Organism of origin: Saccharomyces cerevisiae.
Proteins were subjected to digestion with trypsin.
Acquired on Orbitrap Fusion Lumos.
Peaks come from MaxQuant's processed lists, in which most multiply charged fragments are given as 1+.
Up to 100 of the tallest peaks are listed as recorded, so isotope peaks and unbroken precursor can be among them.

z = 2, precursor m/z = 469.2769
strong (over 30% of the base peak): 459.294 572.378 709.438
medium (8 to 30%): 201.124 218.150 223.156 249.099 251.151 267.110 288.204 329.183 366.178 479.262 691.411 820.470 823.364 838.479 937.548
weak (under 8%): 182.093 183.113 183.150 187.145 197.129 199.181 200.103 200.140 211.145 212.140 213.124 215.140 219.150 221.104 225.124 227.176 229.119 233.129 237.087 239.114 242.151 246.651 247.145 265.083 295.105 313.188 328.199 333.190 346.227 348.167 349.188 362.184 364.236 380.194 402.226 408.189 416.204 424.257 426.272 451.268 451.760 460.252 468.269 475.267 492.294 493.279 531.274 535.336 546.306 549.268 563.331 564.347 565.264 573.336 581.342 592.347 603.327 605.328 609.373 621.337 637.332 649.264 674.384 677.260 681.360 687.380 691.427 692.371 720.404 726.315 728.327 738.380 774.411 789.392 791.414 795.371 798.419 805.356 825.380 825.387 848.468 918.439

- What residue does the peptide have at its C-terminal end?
  K, that is, lysine.

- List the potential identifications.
  * VEHIIQAK | confident, 99%

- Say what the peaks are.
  {"199.18": "int(II-CO)", "200.10": "int(QA)", "200.14": "y2-H2O", "201.12": "a2", "218.15": "y2", "219.15": "y2 isotope", "223.16": "int(HI-CO)", "227.18": "int(II)", "229.12": "b2", "239.11": "int(EH-CO)", "242.15": "int(IQ)", "249.10": "int(EH-H2O)", "251.15": "int(HI)", "267.11": "int(EH)", "313.19": "int(IQA)", "328.20": "y3-H2O", "329.18": "y3-NH3", "348.17": "b3-H2O", "362.18": "int(EHI-H2O)", "364.24": "int(HII)", "366.18": "b3", "380.19": "int(EHI)", "426.27": "int(IIQA)", "451.27": "a4", "459.29": "y4", "479.26": "b4", "492.29": "int(HIIQ)", "493.28": "int(EHII)", "564.35": "a5", "572.38": "y5", "592.35": "b5", "709.44": "y6", "720.40": "b6", "774.41": "b7-NH3", "820.47": "y7-H2O", "838.48": "y7", "937.55": "precursor"}

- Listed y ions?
  y2, y4, y5, y6 and y7.

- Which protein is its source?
  Large ribosomal subunit protein eL19A (RPL19A, P0CX82), residues 139 to 146.